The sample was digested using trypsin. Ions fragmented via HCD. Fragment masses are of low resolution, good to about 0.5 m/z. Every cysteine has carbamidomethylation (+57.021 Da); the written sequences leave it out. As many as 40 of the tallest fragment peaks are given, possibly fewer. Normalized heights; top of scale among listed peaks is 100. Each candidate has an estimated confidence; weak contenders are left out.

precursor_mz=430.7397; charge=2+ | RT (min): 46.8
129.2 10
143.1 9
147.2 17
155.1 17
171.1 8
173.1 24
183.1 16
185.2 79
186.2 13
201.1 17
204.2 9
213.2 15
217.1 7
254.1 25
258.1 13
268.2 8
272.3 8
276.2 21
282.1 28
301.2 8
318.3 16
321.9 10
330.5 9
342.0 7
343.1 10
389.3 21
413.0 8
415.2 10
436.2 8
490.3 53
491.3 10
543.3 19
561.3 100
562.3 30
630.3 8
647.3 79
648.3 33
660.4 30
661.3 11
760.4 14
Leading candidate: EAVATLEK, firm
Elemental formula: C37H65N9O14
Mass error: -0.3 ppm
Share of listed intensity explained: 50%
Bond coverage: 6 of 7
Neutral mass: 859.465 Da
Annotation:
| m/z | ion |
|---|---|
| 129.2 | y1-H2O |
| 147.2 | y1 |
| 173.1 | a2 |
| 183.1 | b2-H2O |
| 201.1 | b2 |
| 258.1 | y2-H2O |
| 276.2 | y2 |
| 282.1 | b3-H2O |
| 389.3 | y3 |
| 490.3 | y4 |
| 491.3 | y4 iso1 |
| 543.3 | y5-H2O |
| 561.3 | y5 |
| 562.3 | y5 iso1 |
| 660.4 | y6 |
| 661.3 | y6 iso1 |